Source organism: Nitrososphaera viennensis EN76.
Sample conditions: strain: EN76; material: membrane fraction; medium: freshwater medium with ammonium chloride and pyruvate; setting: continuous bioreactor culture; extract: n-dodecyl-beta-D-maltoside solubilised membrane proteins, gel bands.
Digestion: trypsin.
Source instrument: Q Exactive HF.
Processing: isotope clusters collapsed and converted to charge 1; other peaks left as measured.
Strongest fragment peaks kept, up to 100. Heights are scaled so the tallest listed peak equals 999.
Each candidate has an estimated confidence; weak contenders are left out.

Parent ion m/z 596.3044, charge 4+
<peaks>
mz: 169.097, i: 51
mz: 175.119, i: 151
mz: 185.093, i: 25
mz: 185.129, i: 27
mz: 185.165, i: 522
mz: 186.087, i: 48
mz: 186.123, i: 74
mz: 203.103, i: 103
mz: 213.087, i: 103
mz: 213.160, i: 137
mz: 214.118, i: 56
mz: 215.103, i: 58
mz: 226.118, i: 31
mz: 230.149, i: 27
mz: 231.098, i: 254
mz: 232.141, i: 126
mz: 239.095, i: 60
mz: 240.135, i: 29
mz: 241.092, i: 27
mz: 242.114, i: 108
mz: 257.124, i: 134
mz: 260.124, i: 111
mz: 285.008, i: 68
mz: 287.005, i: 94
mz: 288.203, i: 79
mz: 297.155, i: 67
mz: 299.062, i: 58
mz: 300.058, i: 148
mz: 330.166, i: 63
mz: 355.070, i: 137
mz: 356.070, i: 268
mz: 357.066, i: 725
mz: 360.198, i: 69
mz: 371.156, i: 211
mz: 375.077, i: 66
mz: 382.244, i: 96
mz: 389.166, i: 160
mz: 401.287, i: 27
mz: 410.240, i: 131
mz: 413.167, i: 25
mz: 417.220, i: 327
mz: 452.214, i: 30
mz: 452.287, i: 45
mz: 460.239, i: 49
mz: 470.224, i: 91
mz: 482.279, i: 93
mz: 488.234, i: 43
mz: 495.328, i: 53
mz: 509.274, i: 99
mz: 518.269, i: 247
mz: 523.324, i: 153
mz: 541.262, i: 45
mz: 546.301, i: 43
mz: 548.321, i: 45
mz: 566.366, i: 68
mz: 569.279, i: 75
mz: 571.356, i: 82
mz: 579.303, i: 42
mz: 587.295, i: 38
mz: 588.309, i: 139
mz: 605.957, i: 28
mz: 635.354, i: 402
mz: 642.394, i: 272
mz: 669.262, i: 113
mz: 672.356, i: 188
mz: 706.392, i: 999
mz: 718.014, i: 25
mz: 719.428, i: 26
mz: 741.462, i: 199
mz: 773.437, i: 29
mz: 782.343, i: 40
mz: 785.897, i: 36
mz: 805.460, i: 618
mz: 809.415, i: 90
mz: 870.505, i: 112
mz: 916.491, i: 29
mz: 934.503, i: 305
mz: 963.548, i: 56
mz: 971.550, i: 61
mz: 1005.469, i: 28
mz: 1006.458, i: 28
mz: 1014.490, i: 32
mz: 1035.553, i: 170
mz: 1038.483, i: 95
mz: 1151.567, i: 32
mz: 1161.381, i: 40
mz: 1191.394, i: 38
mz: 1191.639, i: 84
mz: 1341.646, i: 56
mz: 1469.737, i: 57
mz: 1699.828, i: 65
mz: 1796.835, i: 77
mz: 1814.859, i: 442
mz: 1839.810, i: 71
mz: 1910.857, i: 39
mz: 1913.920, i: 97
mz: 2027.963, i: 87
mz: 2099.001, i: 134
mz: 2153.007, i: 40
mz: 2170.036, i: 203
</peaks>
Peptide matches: {"VIAANVDETKW(+3.99)INDHPDEALK": "90%"}
Error: +0.9 ppm
Matched intensity: 20%
Bonds covered: 13 of 20
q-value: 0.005
Protein match: ABC uptake transporter, substrate-binding protein (NVIE_024150, A0A060HND3)
Residues: 266-286
Taxon: Nitrososphaera viennensis
Neutral mass: 2381.188 Da
Fragment matches:
672.356	y6
809.415	y7
1038.483	y9
1151.567	y10
1341.646	y11
1469.737	y12
785.897	y13^2
1699.828	y14
1814.859	y15
1913.920	y16
2027.963	y17
1014.490	y17^2
2099.001	y18
2170.036	y19
213.160	b2
1796.835	y15-H2O
2153.007	y19-NH3
185.165	a2